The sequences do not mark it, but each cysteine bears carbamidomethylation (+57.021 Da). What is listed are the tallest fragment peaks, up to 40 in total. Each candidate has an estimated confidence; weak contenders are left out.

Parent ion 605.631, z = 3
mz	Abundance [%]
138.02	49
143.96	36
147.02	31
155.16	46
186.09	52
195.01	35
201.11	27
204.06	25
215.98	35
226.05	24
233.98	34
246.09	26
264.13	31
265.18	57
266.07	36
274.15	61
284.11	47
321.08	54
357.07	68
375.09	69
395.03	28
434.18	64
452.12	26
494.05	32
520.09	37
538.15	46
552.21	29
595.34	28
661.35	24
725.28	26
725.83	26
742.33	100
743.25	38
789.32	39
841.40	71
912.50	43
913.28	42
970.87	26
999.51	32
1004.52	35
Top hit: (carb)-VMTYICSQQNILSSK (confidence 0.90)
PTMs: carbamylation on the N-terminus
Chemical formula: C76H127N21O26S2
Explained intensity: 36%
Bond coverage: 9 of 14
Observed mass: 1813.871 Da
Ion assignments:
- b3, 375.09
- b3-H2O, 357.07
- y4, 434.18
- b2 or y5++, 274.15
- y3, 321.08
- b4, 538.15
- y7, 789.32
- y9, 1004.52
- y2, 233.98
- y1, 147.02
- y7++, 395.03
- a2, 246.09
- y6, 661.35

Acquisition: Cleaved with trypsin. The technique used to fragment the peptides was HCD. Fragments were measured at unit resolution, so match them within 0.5 m/z.